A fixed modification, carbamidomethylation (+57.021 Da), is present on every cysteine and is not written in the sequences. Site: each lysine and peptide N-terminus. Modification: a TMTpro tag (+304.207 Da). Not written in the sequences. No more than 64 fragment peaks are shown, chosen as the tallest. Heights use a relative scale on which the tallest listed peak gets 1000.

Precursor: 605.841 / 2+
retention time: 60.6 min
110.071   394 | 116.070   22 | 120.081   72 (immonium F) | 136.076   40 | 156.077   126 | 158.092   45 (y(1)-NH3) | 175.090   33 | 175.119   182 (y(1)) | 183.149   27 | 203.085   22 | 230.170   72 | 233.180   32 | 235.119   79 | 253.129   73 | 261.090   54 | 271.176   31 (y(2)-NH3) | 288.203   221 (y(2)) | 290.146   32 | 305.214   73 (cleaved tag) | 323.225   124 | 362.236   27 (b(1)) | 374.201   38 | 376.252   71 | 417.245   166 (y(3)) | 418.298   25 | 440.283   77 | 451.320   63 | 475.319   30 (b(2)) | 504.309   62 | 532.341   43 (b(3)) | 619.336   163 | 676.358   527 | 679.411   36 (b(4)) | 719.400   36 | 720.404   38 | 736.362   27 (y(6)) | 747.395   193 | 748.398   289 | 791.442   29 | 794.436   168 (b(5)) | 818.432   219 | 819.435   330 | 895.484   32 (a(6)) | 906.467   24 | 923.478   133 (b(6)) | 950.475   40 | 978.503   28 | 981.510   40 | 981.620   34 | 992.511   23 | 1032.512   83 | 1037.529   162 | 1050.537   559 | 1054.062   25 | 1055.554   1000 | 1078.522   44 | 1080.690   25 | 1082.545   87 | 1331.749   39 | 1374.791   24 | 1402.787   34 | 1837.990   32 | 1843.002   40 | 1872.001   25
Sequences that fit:
- GLGFDEIR [99%]
Modified residues: only the fixed ones
Molecular formula: C48[13C]7H88N12[15N]2O16
Monoisotopic mass: 1209.6678 Da
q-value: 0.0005
From protein: Syntaxin-8 (Stx8, Q9Z2Q7)
Location: 134-141

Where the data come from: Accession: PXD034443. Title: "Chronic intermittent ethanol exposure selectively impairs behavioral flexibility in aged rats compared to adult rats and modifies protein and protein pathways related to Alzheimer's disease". The biological material was derived from Rattus norvegicus. Experimental condition: material: hippocampus; time: young adult (8 weeks old at start); tmt mix: ethanol gavage and water gavage rats; fraction: 23. The enzyme used for digestion was trypsin. The peptides were measured on Q Exactive HF.